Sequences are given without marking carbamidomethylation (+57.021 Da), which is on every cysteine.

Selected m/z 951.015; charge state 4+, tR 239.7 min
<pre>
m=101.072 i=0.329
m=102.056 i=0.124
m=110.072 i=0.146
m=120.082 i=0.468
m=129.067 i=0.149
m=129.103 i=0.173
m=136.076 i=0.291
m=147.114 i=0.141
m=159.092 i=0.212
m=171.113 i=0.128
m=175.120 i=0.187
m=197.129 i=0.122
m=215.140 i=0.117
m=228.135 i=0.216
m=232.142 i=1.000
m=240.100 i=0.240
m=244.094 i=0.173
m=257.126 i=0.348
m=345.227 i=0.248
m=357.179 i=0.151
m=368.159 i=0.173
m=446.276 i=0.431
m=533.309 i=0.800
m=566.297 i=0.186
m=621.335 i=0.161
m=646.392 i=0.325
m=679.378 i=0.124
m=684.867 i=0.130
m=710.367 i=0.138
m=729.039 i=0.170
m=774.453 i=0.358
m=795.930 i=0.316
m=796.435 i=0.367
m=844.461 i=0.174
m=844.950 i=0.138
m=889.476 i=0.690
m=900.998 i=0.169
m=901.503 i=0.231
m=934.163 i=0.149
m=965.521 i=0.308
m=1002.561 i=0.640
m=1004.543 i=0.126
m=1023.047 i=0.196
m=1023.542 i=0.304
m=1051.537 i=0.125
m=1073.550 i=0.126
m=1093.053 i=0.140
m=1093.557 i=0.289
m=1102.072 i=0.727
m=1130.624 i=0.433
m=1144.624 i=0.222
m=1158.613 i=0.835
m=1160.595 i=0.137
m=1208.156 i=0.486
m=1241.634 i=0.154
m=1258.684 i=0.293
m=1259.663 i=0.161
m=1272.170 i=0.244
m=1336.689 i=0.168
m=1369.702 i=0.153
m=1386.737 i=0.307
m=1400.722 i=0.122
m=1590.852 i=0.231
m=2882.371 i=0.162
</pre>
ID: LESVHIILRDGLEDPLEDTGLVQQQLDQLSTIGR
Estimated confidence: confident
Next best: none close
Intensity explained: 77% | Backbone bonds with an ion: 22 of 33 | Protein's organism: Homo sapiens | Order not shown by the fragments: L1-H5, I7-D14
Peak identities:
<pre>
m=101.072 i=0.329 [immonium Q]
m=102.056 i=0.124 [immonium E]
m=110.072 i=0.146 [immonium H]
m=120.082 i=0.468 [none]
m=129.067 i=0.149 [none]
m=129.103 i=0.173 [none]
m=136.076 i=0.291 [none]
m=147.114 i=0.141 [none]
m=159.092 i=0.212 [none]
m=171.113 i=0.128 [int(GL)]
m=175.120 i=0.187 [y1]
m=197.129 i=0.122 [none]
m=215.140 i=0.117 [a2]
m=228.135 i=0.216 [int(VQ)]
m=232.142 i=1.000 [y2]
m=240.100 i=0.240 [none]
m=244.094 i=0.173 [int(DQ)]
m=257.126 i=0.348 [int(QQ)]
m=345.227 i=0.248 [y3]
m=357.179 i=0.151 [int(QLD)]
m=368.159 i=0.173 [none]
m=446.276 i=0.431 [y4]
m=533.309 i=0.800 [y5]
m=566.297 i=0.186 [b5]
m=621.335 i=0.161 [y11-NH3^2+]
m=646.392 i=0.325 [y6]
m=679.378 i=0.124 [b6]
m=684.867 i=0.130 [y12-H2O^2+]
m=710.367 i=0.138 [none]
m=729.039 i=0.170 [none]
m=774.453 i=0.358 [y7]
m=795.930 i=0.316 [b14^2+]
m=796.435 i=0.367 [b14^2+ 13C]
m=844.461 i=0.174 [b15^2+]
m=844.950 i=0.138 [none]
m=889.476 i=0.690 [y8]
m=900.998 i=0.169 [b16^2+]
m=901.503 i=0.231 [b16^2+ 13C]
m=934.163 i=0.149 [none]
m=965.521 i=0.308 [b17^2+]
m=1002.561 i=0.640 [y9]
m=1004.543 i=0.126 [none]
m=1023.047 i=0.196 [b18^2+]
m=1023.542 i=0.304 [b18^2+ 13C]
m=1051.537 i=0.125 [none]
m=1073.550 i=0.126 [b19^2+]
m=1093.053 i=0.140 [b20-H2O^2+]
m=1093.557 i=0.289 [b20-NH3^2+]
m=1102.072 i=0.727 [b20^2+]
m=1130.624 i=0.433 [y10]
m=1144.624 i=0.222 [none]
m=1158.613 i=0.835 [b21^2+]
m=1160.595 i=0.137 [none]
m=1208.156 i=0.486 [b22^2+]
m=1241.634 i=0.154 [none]
m=1258.684 i=0.293 [y11]
m=1259.663 i=0.161 [none]
m=1272.170 i=0.244 [b23^2+]
m=1336.689 i=0.168 [none]
m=1369.702 i=0.153 [y12-NH3]
m=1386.737 i=0.307 [y12]
m=1400.722 i=0.122 [none]
m=1590.852 i=0.231 [b14]
m=2882.371 i=0.162 [none]
</pre>

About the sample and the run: Source organism: Homo sapiens. Recorded for this sample: material: cell line; clinical group: cervical cancer; strain: ME180. The protein sample was treated with trypsin for digestion. Peptides were fragmented with HCD.